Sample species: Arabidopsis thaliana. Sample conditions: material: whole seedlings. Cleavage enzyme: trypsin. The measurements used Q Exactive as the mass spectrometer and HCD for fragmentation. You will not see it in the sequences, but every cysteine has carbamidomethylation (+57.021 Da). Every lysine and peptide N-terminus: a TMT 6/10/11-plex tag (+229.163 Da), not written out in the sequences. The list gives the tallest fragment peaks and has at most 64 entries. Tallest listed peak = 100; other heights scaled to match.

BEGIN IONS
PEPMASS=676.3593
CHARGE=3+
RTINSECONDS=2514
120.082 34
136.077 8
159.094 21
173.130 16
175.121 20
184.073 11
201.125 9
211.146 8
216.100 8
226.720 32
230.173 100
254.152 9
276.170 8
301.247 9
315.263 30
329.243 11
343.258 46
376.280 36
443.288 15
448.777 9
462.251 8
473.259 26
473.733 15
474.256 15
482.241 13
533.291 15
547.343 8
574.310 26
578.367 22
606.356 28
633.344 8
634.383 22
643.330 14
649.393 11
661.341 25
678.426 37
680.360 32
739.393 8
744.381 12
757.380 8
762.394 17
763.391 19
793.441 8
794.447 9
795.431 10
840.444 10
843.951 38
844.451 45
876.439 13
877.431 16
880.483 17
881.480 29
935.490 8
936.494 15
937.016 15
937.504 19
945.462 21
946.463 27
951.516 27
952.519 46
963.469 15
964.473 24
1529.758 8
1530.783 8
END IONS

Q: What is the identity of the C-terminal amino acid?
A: Arginine, symbol R.

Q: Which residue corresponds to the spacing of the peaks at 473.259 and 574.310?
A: Between the peaks lies a gap of 101.051, matching threonine (T), for which the residue mass is 101.048.

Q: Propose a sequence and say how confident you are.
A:
1. GGETSTNSIASIFAWTR, 99%

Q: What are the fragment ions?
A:
y_1	175.121
y_2	276.170
y_3	462.251
y_4	533.291
y_5	680.360
y_6	793.441
y_7	880.483
y_8	951.516
y_11(2+)	633.344
b_3	473.259
b_4	574.310
b_5	661.341
b_6	762.394
b_7	876.439
b_8	963.469
b_5-H2O	643.330
b_6-H2O	744.381
b_8-H2O	945.462
immonium F	120.082
immonium W	159.094
cleaved tag	230.173
b_3+i	474.256

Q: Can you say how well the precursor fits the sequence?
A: Theoretical m/z = 676.3514, thus error = +11.7 ppm.